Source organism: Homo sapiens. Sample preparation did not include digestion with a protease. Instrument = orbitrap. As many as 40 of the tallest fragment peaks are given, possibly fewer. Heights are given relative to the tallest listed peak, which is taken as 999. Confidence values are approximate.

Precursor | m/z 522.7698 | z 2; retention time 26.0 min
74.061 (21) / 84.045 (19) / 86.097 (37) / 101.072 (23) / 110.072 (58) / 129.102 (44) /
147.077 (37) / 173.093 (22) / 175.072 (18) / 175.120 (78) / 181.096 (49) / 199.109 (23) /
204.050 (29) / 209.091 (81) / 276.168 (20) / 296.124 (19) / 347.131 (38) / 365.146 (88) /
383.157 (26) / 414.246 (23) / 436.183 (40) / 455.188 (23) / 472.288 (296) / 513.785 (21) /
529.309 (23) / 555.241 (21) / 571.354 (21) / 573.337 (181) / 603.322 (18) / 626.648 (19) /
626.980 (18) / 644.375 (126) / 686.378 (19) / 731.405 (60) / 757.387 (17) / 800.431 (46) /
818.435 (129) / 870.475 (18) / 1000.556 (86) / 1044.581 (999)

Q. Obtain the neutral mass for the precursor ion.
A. A neutral mass of 1043.525 Da follows from (m/z − 1.00728) × 2.

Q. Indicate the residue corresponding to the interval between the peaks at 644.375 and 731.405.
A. Spacing 87.030 -> serine (S), residue mass 87.032.

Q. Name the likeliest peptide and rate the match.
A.
* EPSSATPVTR 0.99

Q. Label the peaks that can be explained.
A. 472.29 y(4), 573.34 y(5), 818.44 y(8), 644.38 y(6), 209.09 b(2)-H2O, 175.12 y(1), 731.41 y(7), 800.43 y(8)-H2O, 383.16 b(4)-H2O, 199.11 a(2), 555.24 b(6)-H2O, 74.06 Imm-T, 276.17 y(2), 296.12 b(3)-H2O, 84.05 Imm-E-H2O

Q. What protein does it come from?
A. E3 ubiquitin-protein ligase TTC3 (TTC3, P53804), residues 1913 to 1922.

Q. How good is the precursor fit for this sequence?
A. By calculation the m/z is 522.7696, which means an error of +0.3 ppm.